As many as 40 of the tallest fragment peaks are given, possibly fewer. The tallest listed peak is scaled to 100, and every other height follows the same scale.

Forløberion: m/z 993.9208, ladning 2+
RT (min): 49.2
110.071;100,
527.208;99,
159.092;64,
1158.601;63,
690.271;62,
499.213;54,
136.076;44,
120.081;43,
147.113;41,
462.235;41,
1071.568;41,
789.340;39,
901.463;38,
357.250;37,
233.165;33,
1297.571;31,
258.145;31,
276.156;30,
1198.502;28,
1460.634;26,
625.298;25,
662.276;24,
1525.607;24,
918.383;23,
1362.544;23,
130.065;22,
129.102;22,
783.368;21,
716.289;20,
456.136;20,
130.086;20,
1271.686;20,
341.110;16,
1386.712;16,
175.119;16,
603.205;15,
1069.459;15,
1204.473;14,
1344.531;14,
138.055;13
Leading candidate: C[Pyro-carbamidomethyl]VFHYVENGDSAYWEK
Match probability: 70%
Assignments: 147.113 y1+; 276.156 y2+; 462.235 y3+; 625.298 y4+; 783.368 y6+; 1069.459 y9+; 1198.502 y10+; 1297.571 y11+; 1460.634 y12+; 527.208 b4+; 690.271 b5+; 789.340 b6+; 918.383 b7+; 1204.473 b10+; 1362.544 b12+; 1525.607 b13+; 129.102 y1-H2O+; 130.086 y1-NH3+; 258.145 y2-H2O+; 1344.531 b12-H2O+; 499.213 a4+; 662.276 a5+; 110.071 immonium H; 120.081 immonium F; 136.076 immonium Y; 159.092 immonium W

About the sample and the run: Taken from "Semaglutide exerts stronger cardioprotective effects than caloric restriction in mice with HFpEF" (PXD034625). The sample was taken from Mus musculus. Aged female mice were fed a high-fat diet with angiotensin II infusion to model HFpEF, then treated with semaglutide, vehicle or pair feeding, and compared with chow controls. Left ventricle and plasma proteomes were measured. Sample conditions: material: blood plasma. Protease: trypsin. For these spectra the fragmentation method was HCD.